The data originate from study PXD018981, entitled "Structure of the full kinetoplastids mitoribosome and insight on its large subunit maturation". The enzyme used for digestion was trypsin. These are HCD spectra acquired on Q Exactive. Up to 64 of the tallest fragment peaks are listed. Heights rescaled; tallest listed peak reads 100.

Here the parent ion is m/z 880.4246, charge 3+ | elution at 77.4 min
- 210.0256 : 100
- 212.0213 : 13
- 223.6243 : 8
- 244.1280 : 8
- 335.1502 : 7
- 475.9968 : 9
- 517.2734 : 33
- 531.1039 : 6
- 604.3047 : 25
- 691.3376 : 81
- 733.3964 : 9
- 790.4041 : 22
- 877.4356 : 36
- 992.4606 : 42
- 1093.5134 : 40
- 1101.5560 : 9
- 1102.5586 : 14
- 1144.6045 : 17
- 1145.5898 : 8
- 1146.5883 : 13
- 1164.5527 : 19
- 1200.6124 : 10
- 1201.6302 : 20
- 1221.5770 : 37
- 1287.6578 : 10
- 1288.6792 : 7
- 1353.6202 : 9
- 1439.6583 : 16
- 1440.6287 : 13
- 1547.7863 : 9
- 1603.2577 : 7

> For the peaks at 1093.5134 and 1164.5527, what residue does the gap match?
The separation is 71.0393, consistent with alanine (A) at residue mass 71.0371.

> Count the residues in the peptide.
Residues: 26.

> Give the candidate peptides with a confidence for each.
KDVLSRSDEAVSMGATDSVSSPSASR [99%]

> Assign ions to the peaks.
y(7)+ 691.3376, y(10)+ 992.4606, y(11)+ 1093.5134, y(13)+ 1221.5770, y(9)+ 877.4356, y(5)+ 517.2734, y(6)+ 604.3047, y(8)+ 790.4041, y(12)+ 1164.5527, y(15)+ 1439.6583, b(11)+ 1200.6124, b(12)+ 1287.6578, b(10)+ 1101.5560, b(2)+ 244.1280

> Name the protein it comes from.
Uncharacterized protein (LtaPh_1912651, A0A640KEC3, Leishmania tarentolae), residues 119 to 144.

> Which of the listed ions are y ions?
y5, y6, y7, y8, y9, y10, y11, y12, y13 and y15.

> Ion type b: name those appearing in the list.
b2, b10, b11 and b12.